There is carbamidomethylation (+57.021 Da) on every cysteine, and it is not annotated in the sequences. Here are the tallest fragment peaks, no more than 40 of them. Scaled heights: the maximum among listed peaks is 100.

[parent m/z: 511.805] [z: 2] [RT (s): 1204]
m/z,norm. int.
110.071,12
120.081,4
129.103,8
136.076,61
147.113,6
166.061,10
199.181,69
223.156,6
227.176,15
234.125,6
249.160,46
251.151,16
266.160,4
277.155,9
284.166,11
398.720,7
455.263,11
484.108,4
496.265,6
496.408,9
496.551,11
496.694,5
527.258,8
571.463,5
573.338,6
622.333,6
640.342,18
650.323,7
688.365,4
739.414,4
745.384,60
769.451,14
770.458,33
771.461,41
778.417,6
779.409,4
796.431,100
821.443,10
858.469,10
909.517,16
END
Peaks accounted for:
* 147.113 = y1 +K
* 527.258 = y4 +NEH
* 640.342 = y5 +I
* 739.414 = y6 +V
* 796.431 = y7 +G
* 398.720 = y7^2+
* 909.517 = y8 +I
* 455.263 = y8^2+
* 227.176 = b2 +II
* 129.103 = y1-18
* 266.160 = y2-18
* 622.333 = y5-18
* 778.417 = y7-18
* 779.409 = y7-17
* 199.181 = a2
* 110.071 = H immonium
Interpretation: IIGVINEHK
ID confidence: high, 99%
Modifications: none
Molecular formula: C46H79N13O13
Matched intensity: 43%
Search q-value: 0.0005
Protein match: ATP-dependent RNA helicase DHX29 (Dhx29, Q6PGC1)
Residues: 96-104
Precursor neutral mass: 1021.595 Da

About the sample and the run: The material is from Mus musculus. Recorded for this sample: material: primary myoblasts; genotype: floxed control (Tnf flox); time: 2 days differentiation; extract: nuclear protein fraction. Protease used: trypsin. MS instrument: Orbitrap Exploris 480 | fragmentation: HCD.